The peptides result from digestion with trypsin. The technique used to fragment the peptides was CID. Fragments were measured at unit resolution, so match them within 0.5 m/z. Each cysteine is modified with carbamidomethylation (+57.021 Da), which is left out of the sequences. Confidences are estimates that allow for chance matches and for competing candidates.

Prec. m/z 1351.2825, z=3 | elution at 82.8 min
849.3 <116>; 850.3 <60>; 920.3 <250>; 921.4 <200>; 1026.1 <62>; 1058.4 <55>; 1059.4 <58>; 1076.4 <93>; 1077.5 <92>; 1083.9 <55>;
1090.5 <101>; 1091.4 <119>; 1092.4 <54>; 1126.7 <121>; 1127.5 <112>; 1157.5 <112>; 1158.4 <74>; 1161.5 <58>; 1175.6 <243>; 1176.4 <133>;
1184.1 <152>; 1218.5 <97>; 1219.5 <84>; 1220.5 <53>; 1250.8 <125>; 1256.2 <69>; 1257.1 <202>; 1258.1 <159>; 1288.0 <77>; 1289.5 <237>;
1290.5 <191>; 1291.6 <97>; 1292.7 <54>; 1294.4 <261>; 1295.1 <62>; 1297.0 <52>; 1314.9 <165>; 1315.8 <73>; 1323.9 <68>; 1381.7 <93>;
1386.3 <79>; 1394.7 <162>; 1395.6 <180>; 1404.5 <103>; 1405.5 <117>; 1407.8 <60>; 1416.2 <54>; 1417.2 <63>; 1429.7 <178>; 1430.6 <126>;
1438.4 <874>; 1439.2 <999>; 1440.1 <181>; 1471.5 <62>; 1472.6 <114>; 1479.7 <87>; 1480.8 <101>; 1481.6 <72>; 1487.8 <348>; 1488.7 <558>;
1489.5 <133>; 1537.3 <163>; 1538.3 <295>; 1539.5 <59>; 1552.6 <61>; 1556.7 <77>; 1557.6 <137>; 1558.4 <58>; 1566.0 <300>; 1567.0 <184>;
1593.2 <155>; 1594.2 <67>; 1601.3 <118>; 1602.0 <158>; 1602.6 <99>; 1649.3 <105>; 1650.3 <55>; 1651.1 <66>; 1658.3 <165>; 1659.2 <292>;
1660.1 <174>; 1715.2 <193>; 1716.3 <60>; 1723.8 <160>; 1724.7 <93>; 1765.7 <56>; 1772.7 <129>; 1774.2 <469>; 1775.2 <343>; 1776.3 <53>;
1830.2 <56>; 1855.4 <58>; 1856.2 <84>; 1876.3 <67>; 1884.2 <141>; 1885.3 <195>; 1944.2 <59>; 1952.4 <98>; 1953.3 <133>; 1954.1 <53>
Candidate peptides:
  GILGYTEDQVVSCDFNSN(deam)SHSSTFDAGAGIALNDN(deam)FVK (about even, 50%)
  GILGYTEDQVVSCDFN(deam)SNSHSSTFDAGAGIALNDNFVK via the M+1 peak (less likely, 15%)
  GILGYTEDQVVSCDFN(deam)SNSHSSTFDAGAGIALNDN(deam)FVK (less likely, 15%)
  GILGYTEDQVVSCDFNSN(deam)SHSSTFDAGAGIALN(deam)DNFVK (less likely, 10%)
Precursor neutral mass: 4050.826 Da
Peaks accounted for for the first candidate:
b8+: 849.3
b10-H2O+: 1058.4
b10-NH3+: 1059.4
b10+: 1076.4
y21++: 1083.9
y10+: 1091.4
y10+ isotope: 1092.4
b11-H2O+: 1157.5
b11+: 1175.6
b11+ isotope: 1176.4
b23++: 1250.8
y35+++: 1257.1
b24++: 1323.9
b25++: 1381.7
y26++: 1395.6
b13-H2O+: 1404.5
y14+: 1405.5
b26++: 1417.2
y27++: 1439.2
y28++: 1488.7
y29++: 1538.3
y15+: 1552.6
b30++: 1566.0
y30++: 1602.6
b32-H2O++: 1649.3
b32++: 1658.3
b33++ or y32-H2O++: 1715.2
b34++: 1772.7
b35++: 1830.2
y34++: 1856.2
y35++: 1885.3
b37++: 1953.3